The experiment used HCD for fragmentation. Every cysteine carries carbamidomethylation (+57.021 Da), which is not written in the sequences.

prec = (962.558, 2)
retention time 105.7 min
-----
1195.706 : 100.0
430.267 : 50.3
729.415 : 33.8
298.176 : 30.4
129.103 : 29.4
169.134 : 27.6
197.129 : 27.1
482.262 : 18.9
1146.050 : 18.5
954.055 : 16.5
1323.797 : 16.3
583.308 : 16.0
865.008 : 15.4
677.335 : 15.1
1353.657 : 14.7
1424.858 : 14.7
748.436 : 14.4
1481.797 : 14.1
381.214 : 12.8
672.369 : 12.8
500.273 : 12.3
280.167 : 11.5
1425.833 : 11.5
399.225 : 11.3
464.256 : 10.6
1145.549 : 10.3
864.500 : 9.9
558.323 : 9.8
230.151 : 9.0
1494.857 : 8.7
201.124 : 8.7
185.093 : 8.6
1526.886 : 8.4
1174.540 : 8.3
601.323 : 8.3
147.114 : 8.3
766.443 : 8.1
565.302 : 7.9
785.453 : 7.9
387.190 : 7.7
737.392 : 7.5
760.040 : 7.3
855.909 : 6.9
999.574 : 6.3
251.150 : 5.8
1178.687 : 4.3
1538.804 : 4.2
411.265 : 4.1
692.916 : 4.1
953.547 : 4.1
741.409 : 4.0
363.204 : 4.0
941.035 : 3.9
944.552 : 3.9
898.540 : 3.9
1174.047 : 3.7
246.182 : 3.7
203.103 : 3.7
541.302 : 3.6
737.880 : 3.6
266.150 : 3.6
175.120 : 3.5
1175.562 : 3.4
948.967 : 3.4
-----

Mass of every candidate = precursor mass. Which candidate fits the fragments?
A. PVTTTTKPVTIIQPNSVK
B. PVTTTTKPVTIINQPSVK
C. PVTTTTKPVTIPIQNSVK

Answer: B

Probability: 0.99
Annotated peaks:
m/z 147.114: y1
m/z 246.182: y2
m/z 430.267: y4
m/z 558.323: y5
m/z 672.369: y6
m/z 785.453: y7
m/z 898.540: y8
m/z 1195.706: y11
m/z 1323.797: y12
m/z 1424.858: y13
m/z 864.500: y16++
m/z 197.129: b2
m/z 298.176: b3
m/z 399.225: b4
m/z 500.273: b5
m/z 601.323: b6
m/z 729.415: b7
m/z 1494.857: b14
m/z 129.103: y1-H2O
m/z 541.302: y5-NH3
m/z 1178.687: y11-NH3
m/z 280.167: b3-H2O
m/z 381.214: b4-H2O
m/z 482.262: b5-H2O
m/z 583.308: b6-H2O
m/z 169.134: a2
m/z 953.547: prec-H2O++
m/z 954.055: prec-NH3++
m/z 185.093: int PS
m/z 201.124: int VT
m/z 203.103: int TT
m/z 230.151: int TK
m/z 865.008: y16++ iso1